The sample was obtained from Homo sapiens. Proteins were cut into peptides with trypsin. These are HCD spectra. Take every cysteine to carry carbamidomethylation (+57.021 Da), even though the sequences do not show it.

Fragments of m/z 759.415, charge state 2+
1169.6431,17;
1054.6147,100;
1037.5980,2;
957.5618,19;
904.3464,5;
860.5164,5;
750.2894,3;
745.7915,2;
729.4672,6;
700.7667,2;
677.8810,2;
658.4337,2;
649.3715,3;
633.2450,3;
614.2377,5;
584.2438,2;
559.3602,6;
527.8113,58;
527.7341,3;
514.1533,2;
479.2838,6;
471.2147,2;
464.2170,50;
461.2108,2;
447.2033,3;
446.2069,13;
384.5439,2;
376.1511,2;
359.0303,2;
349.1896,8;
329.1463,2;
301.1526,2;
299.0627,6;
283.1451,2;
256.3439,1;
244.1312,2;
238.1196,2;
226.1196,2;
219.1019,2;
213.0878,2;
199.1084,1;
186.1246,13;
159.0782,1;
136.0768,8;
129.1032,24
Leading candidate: YGKDPPMAVTLGLR 0.99
PTMs: none; Calculated monoisotopic mass: 1516.8072 Da; Taxon: Homo sapiens; Measured neutral mass: 1516.815 Da
Ion assignments: 1054.6147 [y10+]; 527.8113 [y10++]; 464.2170 [b4+]; 957.5618 [y9+]; 1169.6431 [y11+]; 186.1246 [internal GK]; 446.2069 [b4-H2O+]; 136.0768 [imm(Y)]; 349.1896 [b3+]; 559.3602 [y5+]; 729.4672 [y7+]; 479.2838 [y9++]; 860.5164 [y8+]; 649.3715 [y12++]; 1037.5980 [y10-NH3+]; 301.1526 [internal GKD]; 244.1312 [internal KD]; 677.8810 [y13++]; 658.4337 [y6+]; 213.0878 [internal DP]